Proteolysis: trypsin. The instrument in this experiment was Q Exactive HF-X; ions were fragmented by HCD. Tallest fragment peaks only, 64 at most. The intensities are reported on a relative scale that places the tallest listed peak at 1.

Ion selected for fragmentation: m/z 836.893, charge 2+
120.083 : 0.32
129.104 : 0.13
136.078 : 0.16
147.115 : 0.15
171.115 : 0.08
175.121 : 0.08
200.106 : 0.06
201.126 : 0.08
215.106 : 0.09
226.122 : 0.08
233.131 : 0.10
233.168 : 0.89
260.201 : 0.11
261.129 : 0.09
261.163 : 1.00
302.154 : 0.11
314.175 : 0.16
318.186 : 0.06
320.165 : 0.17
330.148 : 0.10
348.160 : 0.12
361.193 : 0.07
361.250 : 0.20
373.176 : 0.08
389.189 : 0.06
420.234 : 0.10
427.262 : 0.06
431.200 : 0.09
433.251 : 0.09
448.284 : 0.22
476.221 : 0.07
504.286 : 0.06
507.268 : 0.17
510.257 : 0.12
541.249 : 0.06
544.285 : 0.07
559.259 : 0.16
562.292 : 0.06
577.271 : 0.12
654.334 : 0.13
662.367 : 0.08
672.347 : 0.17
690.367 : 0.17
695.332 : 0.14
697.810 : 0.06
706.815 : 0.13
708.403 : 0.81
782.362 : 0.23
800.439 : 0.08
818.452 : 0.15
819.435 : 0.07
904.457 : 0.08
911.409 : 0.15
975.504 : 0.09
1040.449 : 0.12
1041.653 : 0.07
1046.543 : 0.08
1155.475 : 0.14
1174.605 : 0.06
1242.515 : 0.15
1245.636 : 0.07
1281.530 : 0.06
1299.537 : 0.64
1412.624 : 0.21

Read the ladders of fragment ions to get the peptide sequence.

Precursor m/z 836.893 at 2+ works out to 1671.771 Da neutral mass.

y series read C-terminus first; origin at water plus a proton (19.018):
y1 147.115: +128.097 = K
y2 260.201: +113.086 = L/I
y3 420.234: +160.033 = C(+57.02)
y4 507.268: +87.034 = S
y6 695.332: +188.064 = a gap, perhaps G + M, or S + T
y7 782.362: +87.030 = S
y8 911.409: +129.047 = E
y9 1040.449: +129.040 = E
y10 1155.475: +115.026 = D
y11 1242.515: +87.040 = S
y12 1299.537: +57.022 = G
y13 1412.624: +113.087 = L/I
Delta mass, final y ion to intact peptide (MH+): 260.15 = a gap, perhaps F + L/I

Reading, N- to C-terminus: (260.15 Da)LGSDEES(188.064 Da)SC[Carbamidomethyl]LK (unresolved stretches are given as masses). L stands for leucine or isoleucine, which have the same mass.

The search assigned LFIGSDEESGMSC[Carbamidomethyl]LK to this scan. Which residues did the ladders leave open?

Gap 260.15 -> LF (260.152)
Gap 188.064 -> GM (188.062)
Its calculated mass is 1671.748 Da, and the precursor gives 1671.771.

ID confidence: 0.99
Ion assignments: imm(F) = 120.083; y_1-H2O = 129.104; y_1 = 147.115; int IG = 171.115; a_2 = 233.168; y_2 = 260.201; b_2 = 261.163; int FIG = 318.186; int IGSD = 373.176; y_3 = 420.234; y_4 = 507.268; y_6 = 695.332; y_13-H2O^2+ = 697.810; y_13^2+ = 706.815; y_7 = 782.362; y_8 = 911.409; y_9 = 1040.449; y_10 = 1155.475; y_11 = 1242.515; y_12-H2O = 1281.530; y_12 = 1299.537; y_13 = 1412.624